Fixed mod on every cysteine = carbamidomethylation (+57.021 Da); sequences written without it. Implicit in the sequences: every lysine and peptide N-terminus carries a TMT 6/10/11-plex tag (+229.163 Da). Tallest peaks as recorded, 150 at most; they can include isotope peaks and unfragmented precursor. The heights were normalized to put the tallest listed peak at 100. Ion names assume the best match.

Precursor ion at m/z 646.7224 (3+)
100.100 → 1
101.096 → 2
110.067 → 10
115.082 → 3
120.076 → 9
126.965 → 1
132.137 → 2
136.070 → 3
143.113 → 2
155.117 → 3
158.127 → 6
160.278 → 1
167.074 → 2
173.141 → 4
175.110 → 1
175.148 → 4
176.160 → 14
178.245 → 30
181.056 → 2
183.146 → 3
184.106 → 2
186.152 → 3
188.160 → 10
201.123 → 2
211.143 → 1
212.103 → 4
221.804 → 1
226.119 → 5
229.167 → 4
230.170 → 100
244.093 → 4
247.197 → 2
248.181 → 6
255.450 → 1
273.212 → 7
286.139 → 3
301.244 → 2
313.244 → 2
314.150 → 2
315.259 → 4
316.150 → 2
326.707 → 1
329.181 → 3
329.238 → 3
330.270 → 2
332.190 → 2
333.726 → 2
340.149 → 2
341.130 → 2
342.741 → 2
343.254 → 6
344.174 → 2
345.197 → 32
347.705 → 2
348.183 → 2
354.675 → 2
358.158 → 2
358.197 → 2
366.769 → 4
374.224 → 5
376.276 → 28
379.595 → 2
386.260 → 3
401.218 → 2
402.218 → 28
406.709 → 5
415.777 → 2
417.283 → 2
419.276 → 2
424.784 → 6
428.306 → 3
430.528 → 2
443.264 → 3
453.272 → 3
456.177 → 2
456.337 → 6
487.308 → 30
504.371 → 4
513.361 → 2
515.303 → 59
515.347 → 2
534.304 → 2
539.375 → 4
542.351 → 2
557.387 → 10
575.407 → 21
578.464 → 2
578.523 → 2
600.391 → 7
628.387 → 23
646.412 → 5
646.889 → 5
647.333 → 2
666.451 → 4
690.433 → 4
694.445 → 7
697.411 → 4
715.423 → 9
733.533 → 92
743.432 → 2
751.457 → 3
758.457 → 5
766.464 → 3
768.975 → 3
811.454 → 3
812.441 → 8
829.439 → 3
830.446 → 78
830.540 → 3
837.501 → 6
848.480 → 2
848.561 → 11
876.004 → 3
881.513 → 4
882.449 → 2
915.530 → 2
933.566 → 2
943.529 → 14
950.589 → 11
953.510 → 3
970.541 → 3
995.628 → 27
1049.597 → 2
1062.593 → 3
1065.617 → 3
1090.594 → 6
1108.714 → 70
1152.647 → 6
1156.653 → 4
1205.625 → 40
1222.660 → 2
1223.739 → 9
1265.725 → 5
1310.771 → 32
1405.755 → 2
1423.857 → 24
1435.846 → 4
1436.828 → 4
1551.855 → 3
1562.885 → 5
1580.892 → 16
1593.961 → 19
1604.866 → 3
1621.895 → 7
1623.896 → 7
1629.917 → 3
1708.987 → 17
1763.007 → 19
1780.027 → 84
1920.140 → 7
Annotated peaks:
- y1, 376.28
- y2, 733.53
- y3, 848.56
- y3 2+, 424.78
- y4, 995.63
- y5, 1108.71
- y6, 1223.74
- y7, 1310.77
- y8, 1423.86
- y9 2+, 768.98
- y10, 1593.96
- b1, 345.20
- b2, 402.22
- b3, 515.30
- b4, 628.39
- b5, 715.42
- b6, 830.45
- b7, 943.53
- b8, 1090.59
- b9, 1205.63
- b10, 1562.89
- y3-H2O 2+, 415.78
- b5-H2O, 697.41
- b6-H2O, 812.44
- a2, 374.22
- a3, 487.31
- a4, 600.39
- a7, 915.53
- internal IS, 201.12
- internal ISD, 316.15
- tag ion, 230.17
Proposed peptide: DGIISDIFDKK [very high, 99%]
Chemical formula: C80[13C]12H151N16[15N]3O25
Explained intensity: 57%
Backbone bonds with an ion: 10 of 10
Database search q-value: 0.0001
Protein match: Interferon-induced, double-stranded RNA-activated protein kinase (EIF2AK2, P19525)
Location: 500-510
Protein's organism: Homo sapiens

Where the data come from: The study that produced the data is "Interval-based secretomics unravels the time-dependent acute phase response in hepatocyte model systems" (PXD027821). The biological source of the sample is Homo sapiens. The sample: material: secretome (cell culture supernatant). Digestion: trypsin. Acquisition instrument: Q Exactive.